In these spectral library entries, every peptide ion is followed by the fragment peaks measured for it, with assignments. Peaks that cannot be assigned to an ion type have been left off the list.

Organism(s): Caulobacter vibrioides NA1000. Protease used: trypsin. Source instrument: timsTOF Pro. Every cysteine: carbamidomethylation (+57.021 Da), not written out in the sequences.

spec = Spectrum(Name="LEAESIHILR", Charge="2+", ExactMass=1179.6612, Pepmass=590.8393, m_z=np.array([215.136, 243.133, 288.203, 296.161, 314.174, 401.292, 425.245, 467.223, 512.230, 525.289, 530.251, 538.348, 651.427, 738.462, 752.390, 780.389, 850.490, 867.504, 921.510, 938.540, 1049.579, 1050.578, 1067.586, 1180.669]), y=np.array([5, 14, 5, 4, 7, 16, 3, 5, 4, 14, 4, 35, 16, 61, 2, 9, 4, 27, 4, 100, 2, 2, 30, 51]), ion=["a2", "b2", "y2", "b3-H2O", "b3", "y3", "y7-H2O 2+", "internal-ESIH", "b5-H2O", "y9-H2O 2+", "b5", "y4", "y5", "y6", "a7", "b7", "y7-NH3", "y7", "y8-NH3", "y8", "y9-H2O", "y9-H2O iso1", "y9", "parent"])
Conf.: very high